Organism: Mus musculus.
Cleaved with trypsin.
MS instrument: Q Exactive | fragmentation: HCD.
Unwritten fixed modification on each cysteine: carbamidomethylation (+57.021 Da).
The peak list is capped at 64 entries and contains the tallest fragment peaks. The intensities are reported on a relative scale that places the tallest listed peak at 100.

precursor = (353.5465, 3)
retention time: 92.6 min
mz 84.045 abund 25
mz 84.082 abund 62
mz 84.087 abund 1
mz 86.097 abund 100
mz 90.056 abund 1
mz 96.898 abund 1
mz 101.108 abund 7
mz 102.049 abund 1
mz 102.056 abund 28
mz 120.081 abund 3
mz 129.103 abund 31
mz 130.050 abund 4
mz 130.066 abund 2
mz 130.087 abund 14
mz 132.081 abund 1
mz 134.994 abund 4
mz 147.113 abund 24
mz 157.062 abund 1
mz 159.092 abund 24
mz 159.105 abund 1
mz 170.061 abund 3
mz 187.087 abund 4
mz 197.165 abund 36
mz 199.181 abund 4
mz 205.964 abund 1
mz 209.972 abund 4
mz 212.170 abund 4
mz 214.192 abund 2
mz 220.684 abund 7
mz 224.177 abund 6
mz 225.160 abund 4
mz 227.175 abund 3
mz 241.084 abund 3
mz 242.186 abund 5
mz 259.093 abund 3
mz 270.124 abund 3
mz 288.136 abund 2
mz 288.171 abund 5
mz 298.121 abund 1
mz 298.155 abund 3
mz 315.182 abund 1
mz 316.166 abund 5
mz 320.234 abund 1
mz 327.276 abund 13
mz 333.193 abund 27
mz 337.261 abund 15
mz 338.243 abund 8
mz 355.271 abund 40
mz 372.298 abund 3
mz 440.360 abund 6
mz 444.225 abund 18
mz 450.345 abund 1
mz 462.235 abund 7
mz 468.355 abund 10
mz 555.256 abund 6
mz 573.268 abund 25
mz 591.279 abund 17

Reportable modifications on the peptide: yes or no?
None.

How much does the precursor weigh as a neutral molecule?
It comes to 1057.618 Da, via (m/z − 1.00728) × 3.

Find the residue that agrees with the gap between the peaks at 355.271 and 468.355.
It works out to 113.084, which fits leucine or isoleucine (L/I) (residue mass 113.084).

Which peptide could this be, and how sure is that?
KILIEEWK 0.99

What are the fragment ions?
84.045 = imm. E-H2O, 84.082 = imm. K-NH3, 86.097 = imm. L/I, 101.108 = a1, 102.056 = imm. E, 129.103 = y1-H2O, 130.087 = y1-NH3, 147.113 = y1, 159.092 = imm. W, 199.181 = int. IL-CO, 214.192 = a2, 224.177 = b2-H2O, 225.160 = b2-NH3, 227.175 = int. IL, 241.084 = int. EE-H2O, 242.186 = b2, 259.093 = int. EE, 315.182 = y2-H2O, 316.166 = y2-NH3, 327.276 = a3, 333.193 = y2, 337.261 = b3-H2O, 338.243 = b3-NH3, 355.271 = b3, 440.360 = a4, 444.225 = y3-H2O, 450.345 = b4-H2O, 462.235 = y3, 468.355 = b4, 573.268 = y4-H2O, 591.279 = y4

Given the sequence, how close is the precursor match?
Calculated m/z: 353.5463; error: +0.5 ppm.

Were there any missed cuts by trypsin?
1 missed: after K1.

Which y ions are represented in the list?
y1, y2, y3 and y4.